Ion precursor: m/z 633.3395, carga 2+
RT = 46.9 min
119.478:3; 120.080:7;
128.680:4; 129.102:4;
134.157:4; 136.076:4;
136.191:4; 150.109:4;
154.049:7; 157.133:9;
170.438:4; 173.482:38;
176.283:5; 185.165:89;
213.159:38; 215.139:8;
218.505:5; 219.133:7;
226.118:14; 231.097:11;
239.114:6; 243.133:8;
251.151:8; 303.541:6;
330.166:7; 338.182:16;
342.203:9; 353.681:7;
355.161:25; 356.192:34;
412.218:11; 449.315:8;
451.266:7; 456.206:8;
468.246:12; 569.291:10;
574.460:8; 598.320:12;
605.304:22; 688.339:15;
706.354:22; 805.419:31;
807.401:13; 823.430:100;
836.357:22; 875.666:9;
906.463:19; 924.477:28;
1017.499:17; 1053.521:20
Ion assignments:
- 219.133: y2 +TV
- 356.192: y3 +H
- 598.320: y5 +EI
- 823.430: y7 +PQ
- 412.218: y7(2+)
- 924.477: y8 +T
- 1053.521: y9 +E
- 213.159: b2 +VL
- 342.203: b3 +E
- 338.182: y3-H2O
- 451.266: y4-H2O
- 805.419: y7-H2O
- 906.463: y8-H2O
- 185.165: a2
- 215.139: int. LE-CO
- 226.118: int. PQ
- 231.097: int. ET
- 239.114: int. HT
- 243.133: int. LE
- 251.151: int. IH
- 355.161: int. PQE
- 456.206: int. ETPQ
- 468.246: int. PQEI
- 605.304: int. PQEIH
- 706.354: int. PQEIHT
Rank 1: VLETPQEIHTV 99%
Elemental formula: C56H92N14O19
Precursor mass error: -1.5 ppm
Share of listed intensity explained: 71%
Bond coverage: 6 of 10
Protein: RNA cytidine acetyltransferase (NAT10, Q9H0A0)
Species: Homo sapiens
Measured neutral mass: 1264.664 Da

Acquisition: Species: Homo sapiens. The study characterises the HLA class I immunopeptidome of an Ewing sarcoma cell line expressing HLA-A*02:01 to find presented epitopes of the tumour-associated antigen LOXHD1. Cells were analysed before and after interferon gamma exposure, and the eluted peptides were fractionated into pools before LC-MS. Conditions of this sample: run type: fraction series; strain: SK-N-MC expressing HLA-A*02:01; material: cells; health: Ewing sarcoma; treatment: untreated; extract: HLA class I peptides (bb7.2 immunoprecipitation); fraction: 6. Enzyme field: none; sample not digested. The mass spectrometer used for acquisition was Orbitrap Fusion.